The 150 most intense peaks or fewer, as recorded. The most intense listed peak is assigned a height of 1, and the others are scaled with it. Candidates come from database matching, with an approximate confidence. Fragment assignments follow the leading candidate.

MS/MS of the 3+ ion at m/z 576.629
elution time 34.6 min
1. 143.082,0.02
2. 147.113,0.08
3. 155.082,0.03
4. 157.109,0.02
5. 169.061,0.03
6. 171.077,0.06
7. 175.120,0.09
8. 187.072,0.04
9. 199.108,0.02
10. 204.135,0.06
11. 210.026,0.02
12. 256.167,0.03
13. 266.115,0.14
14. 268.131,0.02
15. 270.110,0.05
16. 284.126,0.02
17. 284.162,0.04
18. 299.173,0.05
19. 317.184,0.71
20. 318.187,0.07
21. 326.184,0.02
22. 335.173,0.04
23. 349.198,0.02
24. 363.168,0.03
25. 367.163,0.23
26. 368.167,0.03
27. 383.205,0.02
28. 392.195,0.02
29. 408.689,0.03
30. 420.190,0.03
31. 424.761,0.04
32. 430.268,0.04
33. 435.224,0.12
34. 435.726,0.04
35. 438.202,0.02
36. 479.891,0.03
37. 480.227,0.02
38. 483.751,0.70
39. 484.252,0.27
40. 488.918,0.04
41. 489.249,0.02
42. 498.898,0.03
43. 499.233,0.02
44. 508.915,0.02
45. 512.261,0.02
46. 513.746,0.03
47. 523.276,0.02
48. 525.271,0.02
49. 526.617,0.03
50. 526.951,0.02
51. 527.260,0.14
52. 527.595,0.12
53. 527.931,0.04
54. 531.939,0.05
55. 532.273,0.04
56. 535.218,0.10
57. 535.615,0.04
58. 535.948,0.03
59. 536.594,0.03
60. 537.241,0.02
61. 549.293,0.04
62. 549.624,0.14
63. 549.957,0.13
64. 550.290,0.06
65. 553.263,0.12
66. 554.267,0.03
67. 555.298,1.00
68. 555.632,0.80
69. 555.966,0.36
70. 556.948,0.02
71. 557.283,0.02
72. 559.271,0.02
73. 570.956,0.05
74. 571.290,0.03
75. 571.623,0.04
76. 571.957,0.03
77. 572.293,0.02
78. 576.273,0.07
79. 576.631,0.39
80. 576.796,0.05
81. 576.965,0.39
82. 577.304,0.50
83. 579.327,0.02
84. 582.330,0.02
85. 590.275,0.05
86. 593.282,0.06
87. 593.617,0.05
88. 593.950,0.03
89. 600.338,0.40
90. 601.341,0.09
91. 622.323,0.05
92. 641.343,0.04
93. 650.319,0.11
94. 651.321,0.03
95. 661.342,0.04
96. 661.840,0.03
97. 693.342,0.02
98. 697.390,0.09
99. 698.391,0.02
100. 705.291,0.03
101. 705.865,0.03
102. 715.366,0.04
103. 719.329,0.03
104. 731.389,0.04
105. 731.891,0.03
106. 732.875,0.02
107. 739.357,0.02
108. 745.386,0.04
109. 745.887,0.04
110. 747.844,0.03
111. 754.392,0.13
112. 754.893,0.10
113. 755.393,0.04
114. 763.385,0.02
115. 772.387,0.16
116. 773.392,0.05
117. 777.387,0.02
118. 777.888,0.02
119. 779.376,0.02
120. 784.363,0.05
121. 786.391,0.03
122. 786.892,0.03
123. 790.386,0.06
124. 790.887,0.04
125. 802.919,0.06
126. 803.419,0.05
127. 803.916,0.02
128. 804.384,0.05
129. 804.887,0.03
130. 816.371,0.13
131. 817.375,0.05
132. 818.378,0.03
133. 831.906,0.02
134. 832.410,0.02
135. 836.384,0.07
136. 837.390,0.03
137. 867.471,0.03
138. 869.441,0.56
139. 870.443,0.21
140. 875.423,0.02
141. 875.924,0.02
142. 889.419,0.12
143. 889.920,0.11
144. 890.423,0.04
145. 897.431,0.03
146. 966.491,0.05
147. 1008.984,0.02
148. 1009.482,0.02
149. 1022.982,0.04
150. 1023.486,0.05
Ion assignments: 157.109 [y1-H2O], 175.120 [y1], 326.184 [y3-NH3], 383.205 [b3], 408.689 [y7++], 555.298 [prec-CH4SO+++], 555.632 [prec-CH4SO+++ isotope], 555.966 [prec-CH4SO+++ 2nd isotope], 570.956 [prec-NH3+++], 571.290 [prec-NH3+++ isotope], 571.623 [prec-NH3+++ 2nd isotope], 571.957 [prec-NH3+++ 3rd isotope], 576.631 [prec+++], 576.965 [prec+++ isotope], 577.304 [prec+++ 2nd isotope], 579.327 [b5-CH4SO], 590.275 [y5], 693.342 [b11++], 754.392 [y13-CH4SO++], 754.893 [y13-CH4SO++ isotope], 755.393 [y13-CH4SO++ 2nd isotope], 777.387 [b13++], 777.888 [b13++ isotope], 786.391 [y13++], 786.892 [y13++ isotope], 816.371 [y7], 817.375 [y7 isotope], 818.378 [y7 2nd isotope]
Rank 1: RPEM[Oxidation]LLRPESC[Carbamidomethyl]PAR
Probability correct: 0.90
Modified residues: oxidation on M4 and carbamidomethylation on C11; Chemical formula: C71H122N24O22S2; Monoisotopic mass: 1726.8607 Da; From protein: Agrin (AGRN, O00468)

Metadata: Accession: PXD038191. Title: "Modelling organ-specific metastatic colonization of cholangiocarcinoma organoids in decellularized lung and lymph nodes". Species of origin: Homo sapiens. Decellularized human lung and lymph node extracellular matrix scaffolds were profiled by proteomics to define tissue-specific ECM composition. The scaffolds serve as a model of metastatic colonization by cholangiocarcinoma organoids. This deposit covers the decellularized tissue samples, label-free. Experimental condition: material: decellularized lung tissue. Protein cleavage by trypsin. Recorded with HCD fragmentation (instrument: Orbitrap Fusion Lumos).